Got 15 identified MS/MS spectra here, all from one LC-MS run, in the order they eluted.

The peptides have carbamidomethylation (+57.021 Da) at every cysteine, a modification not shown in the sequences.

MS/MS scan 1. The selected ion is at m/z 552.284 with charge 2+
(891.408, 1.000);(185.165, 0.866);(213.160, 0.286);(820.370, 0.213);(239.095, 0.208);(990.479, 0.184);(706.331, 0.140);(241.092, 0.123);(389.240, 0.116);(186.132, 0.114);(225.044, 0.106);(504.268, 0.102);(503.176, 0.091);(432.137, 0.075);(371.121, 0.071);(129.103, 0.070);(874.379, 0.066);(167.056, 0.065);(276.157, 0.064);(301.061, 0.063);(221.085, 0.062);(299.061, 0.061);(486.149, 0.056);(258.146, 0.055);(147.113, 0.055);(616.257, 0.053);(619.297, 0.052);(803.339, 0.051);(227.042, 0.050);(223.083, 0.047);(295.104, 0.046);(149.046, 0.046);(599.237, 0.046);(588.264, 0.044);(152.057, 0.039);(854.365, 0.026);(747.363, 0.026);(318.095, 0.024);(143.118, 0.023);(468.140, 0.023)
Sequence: IVANSDDIEK [99%]
Modified residues: none | Taxon: Brucella abortus | Order not shown by the fragments: none
Explained peaks: y1-H2O (129.103), y1 (147.113), a2 (185.165), b2 (213.160), y2-H2O (258.146), y2 (276.157), int(SDD) (318.095), y3 (389.240), int(NSDD) (432.137), y4 (504.268), y5 (619.297), y6 (706.331), y7-NH3 (803.339), y7 (820.370), y8-NH3 (874.379), y8 (891.408), y9 (990.479)

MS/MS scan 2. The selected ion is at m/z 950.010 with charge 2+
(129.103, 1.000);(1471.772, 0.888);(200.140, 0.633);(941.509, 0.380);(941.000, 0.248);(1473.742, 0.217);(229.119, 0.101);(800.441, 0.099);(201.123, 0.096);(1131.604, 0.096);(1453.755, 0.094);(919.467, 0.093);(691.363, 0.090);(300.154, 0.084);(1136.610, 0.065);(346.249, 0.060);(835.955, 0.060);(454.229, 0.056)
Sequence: EVAKPNELVLDDETAKK [90%]
Modified residues: none | Taxon: Brucella abortus | Order not shown by the fragments: E1-V2, P5-E7, L8-V9, L10-D11, D12-T14, A15-K17
Explained peaks: y1-H2O (129.103), int(AK) (200.140), a2 (201.123), b2 (229.119), b3 (300.154), y3 (346.249), int(PNEL) (454.229), y6 (691.363), y14++ (800.441), y15++ (835.955), y8 (919.467), p-H2O++ (941.000), p-NH3++ (941.509), y10 (1131.604), y13-H2O (1453.755), y13 (1471.772)

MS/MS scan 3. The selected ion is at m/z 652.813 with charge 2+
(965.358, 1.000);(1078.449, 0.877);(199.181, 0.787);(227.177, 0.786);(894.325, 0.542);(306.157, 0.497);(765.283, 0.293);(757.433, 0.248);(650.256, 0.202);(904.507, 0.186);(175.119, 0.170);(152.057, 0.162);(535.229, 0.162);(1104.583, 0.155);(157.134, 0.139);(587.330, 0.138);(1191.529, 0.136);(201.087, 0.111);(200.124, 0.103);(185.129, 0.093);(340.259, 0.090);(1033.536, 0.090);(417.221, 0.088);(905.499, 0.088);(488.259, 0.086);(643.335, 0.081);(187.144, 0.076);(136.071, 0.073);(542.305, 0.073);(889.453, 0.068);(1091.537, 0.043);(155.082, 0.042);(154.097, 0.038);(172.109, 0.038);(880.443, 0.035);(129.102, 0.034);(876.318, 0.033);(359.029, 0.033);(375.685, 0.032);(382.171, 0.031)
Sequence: ILLAEDDNDMR [99%]
Modified residues: none | Taxon: Brucella abortus | Order not shown by the fragments: N8-D9
Explained peaks: int(LA-CO) (157.134), y1 (175.119), int(LA) (185.129), a2 (199.181), int(AE) (201.087), b2 (227.177), y2 (306.157), b3 (340.259), y4 (535.229), y5 (650.256), y6 (765.283), y7-H2O (876.318), y7 (894.325), y8 (965.358), y9 (1078.449), y10 (1191.529)
Probable co-eluting peptide: QAAEFGIVAGGQR (2+), giving y4 (417.221), y5 (488.259), y8 (757.433), y10 (1033.536), y11 (1104.583)

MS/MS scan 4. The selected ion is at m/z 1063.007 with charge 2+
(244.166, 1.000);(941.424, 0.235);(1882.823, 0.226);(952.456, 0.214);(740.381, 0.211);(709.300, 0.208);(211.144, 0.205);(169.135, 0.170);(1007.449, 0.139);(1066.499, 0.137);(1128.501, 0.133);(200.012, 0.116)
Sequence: IPVGDGTNGTFNPDLHMDPK [90%]
Modified residues: none | Taxon: Brucella abortus | Order not shown by the fragments: I1-P2, V3-F11, P13-D14, L15-D18, P19-K20
Explained peaks: b2 (211.144), y2 (244.166), int(PDLHMD) (709.300), y6 (740.381), b18++ (941.424), y8 (952.456), y9 (1066.499)

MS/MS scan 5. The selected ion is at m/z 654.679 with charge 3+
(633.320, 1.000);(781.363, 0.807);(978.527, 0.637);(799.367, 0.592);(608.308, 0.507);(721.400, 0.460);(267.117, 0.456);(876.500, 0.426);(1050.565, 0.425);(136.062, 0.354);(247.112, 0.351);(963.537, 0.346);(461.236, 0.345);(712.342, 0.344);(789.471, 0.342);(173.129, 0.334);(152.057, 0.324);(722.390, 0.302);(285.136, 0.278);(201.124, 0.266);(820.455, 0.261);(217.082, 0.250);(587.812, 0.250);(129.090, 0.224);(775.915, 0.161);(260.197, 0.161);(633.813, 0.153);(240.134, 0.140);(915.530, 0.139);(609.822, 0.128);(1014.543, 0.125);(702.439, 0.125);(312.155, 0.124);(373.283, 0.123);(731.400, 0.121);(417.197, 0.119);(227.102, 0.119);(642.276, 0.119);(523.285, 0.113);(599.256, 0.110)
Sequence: FHEQGLSLSSSSTDLILK [99%]
Modified residues: none | Taxon: Brucella abortus | Order not shown by the fragments: F1-H2, E3-G5, T13-L15, L17-K18
Explained peaks: y2 (260.197), b2 (285.136), y3 (373.283), int(STDL) (417.197), b5 (599.256), y6 (702.439), b6 (712.342), b7-H2O (781.363), y7 (789.471), b7 (799.367), y8 (876.500), y9 (963.537), y10 (1050.565)
Probable co-eluting peptide: ESIGTVIFGQEK (2+), giving b2 (217.082), y4 (461.236), y5 (608.308), y7 (820.455), y9 (978.527)

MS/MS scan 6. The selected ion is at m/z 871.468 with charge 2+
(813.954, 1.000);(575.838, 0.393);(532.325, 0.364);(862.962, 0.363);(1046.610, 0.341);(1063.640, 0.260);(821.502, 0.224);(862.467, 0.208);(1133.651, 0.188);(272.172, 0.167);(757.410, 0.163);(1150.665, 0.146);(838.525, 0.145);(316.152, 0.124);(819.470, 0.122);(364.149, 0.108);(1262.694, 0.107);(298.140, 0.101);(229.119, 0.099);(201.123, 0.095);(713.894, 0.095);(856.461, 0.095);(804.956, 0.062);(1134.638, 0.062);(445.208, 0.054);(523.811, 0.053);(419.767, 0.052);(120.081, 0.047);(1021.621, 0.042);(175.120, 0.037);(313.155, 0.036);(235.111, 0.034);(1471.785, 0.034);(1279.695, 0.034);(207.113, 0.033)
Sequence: DLSFESPGAPLSLRPR [99%]
Modified residues: none | Taxon: Brucella abortus | Order not shown by the fragments: P7-A9, P10-R14
Explained peaks: imm(F) (120.081), y1 (175.120), a2 (201.123), b2 (229.119), y2 (272.172), b3-H2O (298.140), b3 (316.152), int(SFE) (364.149), b4-H2O (445.208), y10-NH3++ (523.811), y10++ (532.325), y11++ (575.838), y13++ (713.894), y14++ (757.410), y15-H2O++ (804.956), y15++ (813.954), y7-NH3 (821.502), y7 (838.525), p-H2O++ (862.467), p-NH3++ (862.962), y10-NH3 (1046.610), y10 (1063.640), y11-NH3 (1133.651), y11 (1150.665), y12-NH3 (1262.694), y12 (1279.695)

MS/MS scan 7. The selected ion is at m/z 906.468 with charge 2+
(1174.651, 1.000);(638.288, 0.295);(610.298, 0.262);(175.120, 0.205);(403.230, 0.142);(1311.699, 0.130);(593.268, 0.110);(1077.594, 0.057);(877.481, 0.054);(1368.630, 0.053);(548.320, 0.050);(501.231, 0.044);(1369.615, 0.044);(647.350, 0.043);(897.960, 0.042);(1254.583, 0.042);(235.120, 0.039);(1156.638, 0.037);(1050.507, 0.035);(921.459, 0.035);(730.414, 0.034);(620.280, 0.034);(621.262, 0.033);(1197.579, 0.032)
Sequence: GESNLHPTVFVIDIDR [90%]
Modified residues: none | Taxon: Brucella abortus | Order not shown by the fragments: G1-L5, T8-V9, V11-D13, I14-D15
Explained peaks: y1 (175.120), int(HP) (235.120), y3 (403.230), b5 (501.231), a6 (610.298), b6-H2O (620.280), b6-NH3 (621.262), b6 (638.288), y11-H2O++ (647.350), y6 (730.414), y7 (877.481), p-NH3++ (897.960), y9 (1077.594), y10-H2O (1156.638), y10 (1174.651), y11 (1311.699)
Probable co-eluting peptide: SGVSINGFEGGQMPIYR (2+), giving y4 (548.320), y8 (921.459), y9 (1050.507), y10 (1197.579), y12 (1368.630)

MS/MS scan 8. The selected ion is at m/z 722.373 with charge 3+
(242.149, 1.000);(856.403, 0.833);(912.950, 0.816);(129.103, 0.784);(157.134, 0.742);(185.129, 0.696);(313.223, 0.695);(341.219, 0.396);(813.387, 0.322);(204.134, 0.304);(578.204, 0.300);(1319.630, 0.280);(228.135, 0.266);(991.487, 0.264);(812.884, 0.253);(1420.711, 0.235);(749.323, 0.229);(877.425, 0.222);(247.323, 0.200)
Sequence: IAGVLSGFTAEEIKDSVEDGK [90%]
Modified residues: none | Taxon: Brucella abortus | Order not shown by the fragments: I1-A2, G7-T9, A10-I13, D15-D19, G20-K21
Explained peaks: y1-H2O (129.103), a2 (157.134), b2 (185.129), y2 (204.134), int(AGV) (228.135), b3 (242.149), a4 (313.223), b4 (341.219), y7 (749.323), y15++ (812.884), y15++ iso1 (813.387), y16++ (856.403), y8 (877.425), y17++ (912.950), y12 (1319.630)

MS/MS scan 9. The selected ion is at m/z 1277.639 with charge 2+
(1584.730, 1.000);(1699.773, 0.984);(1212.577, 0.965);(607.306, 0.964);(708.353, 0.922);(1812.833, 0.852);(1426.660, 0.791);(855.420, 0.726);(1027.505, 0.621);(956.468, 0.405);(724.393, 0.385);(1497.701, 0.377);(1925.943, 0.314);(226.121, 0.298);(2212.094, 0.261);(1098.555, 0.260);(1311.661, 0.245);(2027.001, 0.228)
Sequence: GSVVGQTILDSADVNAATFTGSTGTGK [99%]
Modified residues: none | Taxon: Brucella abortus | Order not shown by the fragments: G1-V4, G5-Q6, G21-K27
Explained peaks: b3-H2O (226.121), y7 (607.306), y8 (708.353), b8-H2O (724.393), y9 (855.420), y10 (956.468), y11 (1027.505), y12 (1098.555), y13 (1212.577), y14 (1311.661), y15 (1426.660), y16 (1497.701), y17 (1584.730), y18 (1699.773), y19 (1812.833), y20 (1925.943), y21 (2027.001), y23 (2212.094)

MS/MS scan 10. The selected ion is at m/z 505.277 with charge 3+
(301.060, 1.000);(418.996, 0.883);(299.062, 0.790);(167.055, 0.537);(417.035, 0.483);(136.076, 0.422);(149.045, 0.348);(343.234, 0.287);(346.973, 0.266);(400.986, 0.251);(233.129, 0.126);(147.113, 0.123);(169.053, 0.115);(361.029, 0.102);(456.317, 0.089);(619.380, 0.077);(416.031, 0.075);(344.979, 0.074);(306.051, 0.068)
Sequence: MAPYLGVYYLPVK [90%]
Modified residues: none | Taxon: Brucella abortus | Order not shown by the fragments: M1-Y8, P11-V12
Explained peaks: imm(Y) (136.076), y1 (147.113), y3 (343.234), y4 (456.317), y5 (619.380)

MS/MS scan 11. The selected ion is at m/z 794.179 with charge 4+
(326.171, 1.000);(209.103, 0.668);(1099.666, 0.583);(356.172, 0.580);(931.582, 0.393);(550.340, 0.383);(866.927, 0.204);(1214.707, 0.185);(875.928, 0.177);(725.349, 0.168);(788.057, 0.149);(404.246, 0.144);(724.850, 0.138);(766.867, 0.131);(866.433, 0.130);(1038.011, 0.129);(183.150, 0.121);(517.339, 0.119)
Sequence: AHFVSNIDGAHIADTLSPLDPASTLIIVASK [90%]
Modified residues: none | Taxon: Brucella abortus | Order not shown by the fragments: A1-H2, V4-D14, T15-L19, P21-A22, S23-I26, V28-K31
Explained peaks: b2 (209.103), int(PLD) (326.171), b3 (356.172), y4 (404.246), y5 (517.339), y11++ (550.340), b14++ (724.850), b14++ iso1 (725.349), b15-NH3++ (766.867), b17-H2O++ (866.433), b17-NH3++ (866.927), y9 (931.582), b20++ (1038.011), y11 (1099.666), y12 (1214.707)

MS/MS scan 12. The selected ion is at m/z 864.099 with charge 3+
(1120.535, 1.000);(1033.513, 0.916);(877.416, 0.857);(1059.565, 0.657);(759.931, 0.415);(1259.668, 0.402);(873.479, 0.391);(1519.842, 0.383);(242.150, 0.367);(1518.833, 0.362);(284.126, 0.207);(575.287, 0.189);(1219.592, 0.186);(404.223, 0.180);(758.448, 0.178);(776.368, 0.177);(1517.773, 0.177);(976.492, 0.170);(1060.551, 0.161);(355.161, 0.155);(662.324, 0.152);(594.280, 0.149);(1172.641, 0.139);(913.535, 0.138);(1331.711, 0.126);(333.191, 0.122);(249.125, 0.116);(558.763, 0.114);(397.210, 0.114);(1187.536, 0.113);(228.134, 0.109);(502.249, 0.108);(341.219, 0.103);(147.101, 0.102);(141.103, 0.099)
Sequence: LTEDALAMEAAALAVSGVTNSGGAGASR [90%]
Modified residues: none | Taxon: Brucella abortus | Order not shown by the fragments: L1-A14, G22-G25, A26-R28
Explained peaks: y3 (333.191), y7 (575.287), y8 (662.324), y9 (776.368), y10 (877.416), y11 (976.492), y12 (1033.513), y13 (1120.535), y14 (1219.592)
Probable co-eluting peptide: LPADASLWDQLLASAR (2+), giving b4 (397.210), y8 (873.479), y9 (1059.565), y10 (1172.641)

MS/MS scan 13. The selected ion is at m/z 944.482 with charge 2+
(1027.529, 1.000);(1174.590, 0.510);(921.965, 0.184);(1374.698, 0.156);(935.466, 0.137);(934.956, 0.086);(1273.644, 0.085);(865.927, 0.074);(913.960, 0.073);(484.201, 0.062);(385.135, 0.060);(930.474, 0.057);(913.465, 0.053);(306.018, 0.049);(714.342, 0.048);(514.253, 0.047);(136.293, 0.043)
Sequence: VIDGETVFPPPIWMMR [90%]
Modified residues: none | Taxon: Brucella abortus | Order not shown by the fragments: V1-E5, P10-R16
Explained peaks: b5 (514.253), y7 (930.474), p-H2O++ (935.466), y8 (1027.529), y9 (1174.590), y10 (1273.644), y11 (1374.698)

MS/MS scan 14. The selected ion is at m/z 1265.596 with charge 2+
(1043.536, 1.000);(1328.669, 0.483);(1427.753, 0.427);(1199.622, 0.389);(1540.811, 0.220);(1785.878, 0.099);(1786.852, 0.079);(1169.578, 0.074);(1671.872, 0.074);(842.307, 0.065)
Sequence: YMSEAYNMLVEGVPAAMIENAAR [90%]
Modified residues: none | Taxon: Brucella abortus | Order not shown by the fragments: Y1-Y6, G12-V13, P14-R23
Explained peaks: b7-NH3 (842.307), y10 (1043.536), y12 (1199.622), y13 (1328.669), y14 (1427.753), y15 (1540.811), y16 (1671.872), y17 (1785.878)

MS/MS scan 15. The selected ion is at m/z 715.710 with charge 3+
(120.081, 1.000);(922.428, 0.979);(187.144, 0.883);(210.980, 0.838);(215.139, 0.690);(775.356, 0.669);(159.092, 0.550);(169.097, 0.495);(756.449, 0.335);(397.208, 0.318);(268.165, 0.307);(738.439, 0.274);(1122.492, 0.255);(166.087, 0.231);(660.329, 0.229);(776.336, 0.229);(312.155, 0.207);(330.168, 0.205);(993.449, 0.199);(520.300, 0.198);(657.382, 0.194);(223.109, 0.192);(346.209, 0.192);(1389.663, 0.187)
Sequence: TLLDTLVPAVEAFDEANAAGK [90%]
Modified residues: none | Taxon: Brucella abortus | Order not shown by the fragments: T1-L2, L3-L6, P8-V10, E15-N17, A18-K21
Explained peaks: imm(F) (120.081), int(PA) (169.097), a2 (187.144), b2 (215.139), int(VPA) (268.165), int(LDT-H2O) (312.155), int(LDT) (330.168), y4 (346.209), int(PAVE) (397.208), b6 (657.382), y7 (660.329), b7-H2O (738.439), b7 (756.449), y8 (775.356), y9 (922.428), y10 (993.449), y11 (1122.492), y14 (1389.663)

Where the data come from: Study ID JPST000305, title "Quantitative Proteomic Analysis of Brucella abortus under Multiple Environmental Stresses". The sample was prepared from Brucella abortus. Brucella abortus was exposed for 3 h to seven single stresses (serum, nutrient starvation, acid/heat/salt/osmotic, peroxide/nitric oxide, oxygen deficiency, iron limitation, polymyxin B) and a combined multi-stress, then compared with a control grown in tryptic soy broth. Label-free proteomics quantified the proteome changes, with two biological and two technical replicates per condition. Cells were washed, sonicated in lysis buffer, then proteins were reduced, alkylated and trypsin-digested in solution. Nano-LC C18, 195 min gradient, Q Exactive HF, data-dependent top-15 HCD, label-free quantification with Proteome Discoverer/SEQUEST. The digestion used trypsin.